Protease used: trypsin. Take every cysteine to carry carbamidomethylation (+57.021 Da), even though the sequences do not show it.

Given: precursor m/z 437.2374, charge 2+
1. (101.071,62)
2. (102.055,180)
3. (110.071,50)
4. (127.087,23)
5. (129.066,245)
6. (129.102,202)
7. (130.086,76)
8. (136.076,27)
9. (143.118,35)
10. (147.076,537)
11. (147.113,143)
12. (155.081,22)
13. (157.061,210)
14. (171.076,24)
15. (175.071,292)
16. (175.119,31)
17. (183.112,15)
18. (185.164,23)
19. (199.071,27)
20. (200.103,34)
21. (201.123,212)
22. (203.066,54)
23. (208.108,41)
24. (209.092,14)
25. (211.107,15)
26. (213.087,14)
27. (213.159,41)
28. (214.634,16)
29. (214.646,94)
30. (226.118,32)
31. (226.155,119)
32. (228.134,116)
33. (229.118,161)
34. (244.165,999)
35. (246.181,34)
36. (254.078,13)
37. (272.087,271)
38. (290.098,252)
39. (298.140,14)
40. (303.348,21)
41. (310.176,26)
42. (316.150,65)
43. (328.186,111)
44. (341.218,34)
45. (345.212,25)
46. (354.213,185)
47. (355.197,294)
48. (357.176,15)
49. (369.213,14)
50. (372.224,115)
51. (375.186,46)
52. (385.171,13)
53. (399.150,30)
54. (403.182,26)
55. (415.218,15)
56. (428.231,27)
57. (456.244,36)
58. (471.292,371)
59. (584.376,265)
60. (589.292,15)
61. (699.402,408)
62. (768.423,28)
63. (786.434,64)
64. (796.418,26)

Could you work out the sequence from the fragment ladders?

The 2+ precursor at m/z 437.2374 corresponds to a neutral mass of 872.460 Da.

In the y series, reading runs from the C-terminus and begins at water plus a proton (19.018):
y1 147.113: +128.095 = K
y2 244.165: +97.052 = P
y3 372.224: +128.059 = Q
y4 471.292: +99.068 = V
y5 584.376: +113.084 = L/I
y6 699.402: +115.026 = D
y7 786.434: +87.032 = S
From the last y ion to the whole peptide (MH+): 87.03 = S

Series: b; read from: N-terminus; start: a proton (1.007):
b2 175.071: +174.064 = a gap consistent with S + S
b3 290.098: +115.027 = D
b4 403.182: +113.084 = L/I

SSDIVQPK matches; calculated mass 872.460 Da. The steps do not tell L from I, so the letters chosen there are not shown by the ladders.

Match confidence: 99%
Matched peaks:
mz,ion
101.071,Q immonium
129.102,y(1)-H2O
130.086,y(1)-NH3
147.076,a(2)
147.113,y(1)
157.061,b(2)-H2O
175.071,b(2)
185.164,internal-IV-CO
201.123,internal-DI-CO
203.066,internal-SD
213.159,internal-IV
226.118,internal-QP
226.155,y(2)-H2O
228.134,internal-VQ
229.118,internal-DI
244.165,y(2)
272.087,b(3)-H2O
290.098,b(3)
298.140,internal-SDI-H2O
316.150,internal-SDI
328.186,internal-DIV
341.218,internal-IVQ
354.213,y(3)-H2O
355.197,y(3)-NH3
372.224,y(3)
375.186,a(4)
385.171,b(4)-H2O
403.182,b(4)
415.218,internal-SDIV
428.231,prec-H2O++
456.244,internal-DIVQ
471.292,y(4)
584.376,y(5)
699.402,y(6)
768.423,y(7)-H2O
786.434,y(7)